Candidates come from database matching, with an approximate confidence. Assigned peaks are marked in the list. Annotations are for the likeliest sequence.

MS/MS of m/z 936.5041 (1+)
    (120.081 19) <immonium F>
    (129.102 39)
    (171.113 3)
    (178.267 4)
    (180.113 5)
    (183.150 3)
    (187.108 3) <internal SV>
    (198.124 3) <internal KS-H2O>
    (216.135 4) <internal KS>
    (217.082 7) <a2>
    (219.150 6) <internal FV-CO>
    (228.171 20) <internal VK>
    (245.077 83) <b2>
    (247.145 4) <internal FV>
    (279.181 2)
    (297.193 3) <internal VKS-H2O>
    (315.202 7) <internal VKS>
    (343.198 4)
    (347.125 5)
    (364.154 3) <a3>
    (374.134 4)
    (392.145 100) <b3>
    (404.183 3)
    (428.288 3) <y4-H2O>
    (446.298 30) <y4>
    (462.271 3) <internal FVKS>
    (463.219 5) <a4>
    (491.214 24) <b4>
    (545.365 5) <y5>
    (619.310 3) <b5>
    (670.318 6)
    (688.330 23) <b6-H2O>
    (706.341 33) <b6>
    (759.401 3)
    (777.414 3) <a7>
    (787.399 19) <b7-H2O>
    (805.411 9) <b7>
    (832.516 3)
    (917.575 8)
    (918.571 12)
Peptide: DEFVKSVL
P(correct): 99%
Other possibilities: -
Mods: none
Elemental formula: C43H69N9O14
Calculated monoisotopic mass: 935.4964 Da
Mass error: +0.5 ppm
Intensity explained: 80%
Bonds covered: 6 of 7
Organism: Homo sapiens
Neutral mass: 935.497 Da
Order not fixed by the main ion series: D1-E2

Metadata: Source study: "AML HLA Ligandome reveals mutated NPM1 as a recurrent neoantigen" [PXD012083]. This sample is of Homo sapiens origin. Sample conditions: clinical group: acute myeloid leukemia; extract: HLA-bound peptides (immunoprecipitation). Measurement was carried out with no protease digestion. Fragmentation method: HCD.